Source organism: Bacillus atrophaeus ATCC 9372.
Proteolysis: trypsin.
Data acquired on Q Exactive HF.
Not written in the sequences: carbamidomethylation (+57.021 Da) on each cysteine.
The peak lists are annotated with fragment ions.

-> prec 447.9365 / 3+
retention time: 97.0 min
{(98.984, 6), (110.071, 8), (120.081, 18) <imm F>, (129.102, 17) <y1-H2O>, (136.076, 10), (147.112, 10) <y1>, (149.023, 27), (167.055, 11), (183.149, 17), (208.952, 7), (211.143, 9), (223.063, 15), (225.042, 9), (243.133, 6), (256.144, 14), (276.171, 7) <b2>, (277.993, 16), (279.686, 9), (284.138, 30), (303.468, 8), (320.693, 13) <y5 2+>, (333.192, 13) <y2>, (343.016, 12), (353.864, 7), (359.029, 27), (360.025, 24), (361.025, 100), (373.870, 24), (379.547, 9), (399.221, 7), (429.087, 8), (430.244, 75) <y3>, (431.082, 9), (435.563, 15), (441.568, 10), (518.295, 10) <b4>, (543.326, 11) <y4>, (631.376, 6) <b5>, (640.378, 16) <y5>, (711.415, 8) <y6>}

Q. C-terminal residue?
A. Lysine, written K.

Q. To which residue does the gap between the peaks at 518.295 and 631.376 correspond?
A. The gap comes to 113.081. The residue that fits is leucine or isoleucine (L/I), residue mass 113.084.

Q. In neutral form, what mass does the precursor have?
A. Subtract 1.00728 from the m/z and multiply the result by 3: 1340.788 Da.

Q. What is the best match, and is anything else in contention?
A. FKELIAPLPWK
Conf.: 0.99

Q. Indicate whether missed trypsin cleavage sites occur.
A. The sequence shows 1: after K2.

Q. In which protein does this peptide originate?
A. Alanine racemase (BATR1942_21060, A0ABN3ZN09), residues 186 to 196.